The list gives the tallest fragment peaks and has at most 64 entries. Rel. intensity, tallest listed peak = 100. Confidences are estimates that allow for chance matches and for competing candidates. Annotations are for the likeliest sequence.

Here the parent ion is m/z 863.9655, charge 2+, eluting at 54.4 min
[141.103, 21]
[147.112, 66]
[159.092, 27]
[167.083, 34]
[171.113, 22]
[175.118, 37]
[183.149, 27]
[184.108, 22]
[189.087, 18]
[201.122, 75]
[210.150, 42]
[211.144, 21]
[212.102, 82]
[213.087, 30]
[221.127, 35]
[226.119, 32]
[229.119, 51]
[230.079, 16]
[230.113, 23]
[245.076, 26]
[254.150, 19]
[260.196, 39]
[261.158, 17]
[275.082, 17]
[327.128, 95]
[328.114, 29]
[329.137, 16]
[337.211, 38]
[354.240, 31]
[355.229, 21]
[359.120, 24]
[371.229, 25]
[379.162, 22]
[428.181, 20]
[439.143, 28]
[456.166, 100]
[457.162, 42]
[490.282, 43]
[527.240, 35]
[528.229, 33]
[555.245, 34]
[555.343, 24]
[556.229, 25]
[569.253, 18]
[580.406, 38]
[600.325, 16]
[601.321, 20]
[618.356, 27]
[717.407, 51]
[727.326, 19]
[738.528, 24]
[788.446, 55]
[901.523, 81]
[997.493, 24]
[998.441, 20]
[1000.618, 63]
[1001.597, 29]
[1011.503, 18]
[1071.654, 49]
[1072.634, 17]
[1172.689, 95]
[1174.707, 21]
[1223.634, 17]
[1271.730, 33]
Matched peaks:
y1	147.112
y2	260.196
y4	490.282
y5	618.356
y6	717.407
y7	788.446
y8	901.523
y9	1000.618
y10	1071.654
y11	1172.689
b2	212.102
b3	327.128
b4	456.166
b5	555.245
b7	727.326
y3-H2O	371.229
y5-H2O	600.325
y5-NH3	601.321
b4-NH3	439.143
a2	184.108
internal AV	171.113
internal VT	201.122
internal EV	229.119
internal QT	230.113
internal DE	245.076
internal NDE	359.120
Likeliest peptide: PNDEVTAVLAVQTELK
Certainty: firm
Molecular formula: C75H127N19O27; Monoisotopic mass: 1725.9149 Da; Intensity explained: 55%; Bonds covered: 13 of 15; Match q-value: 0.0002; Source protein: Prolactin-inducible protein (PIP, P12273); Species: Homo sapiens

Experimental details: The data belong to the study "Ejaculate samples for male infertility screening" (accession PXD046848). Origin (species): Homo sapiens. Recorded for this sample: material: seminal plasma; clinical group: healthy normozoospermic fertile. The peptides come from proteins digested with trypsin. Acquired on Q Exactive HF.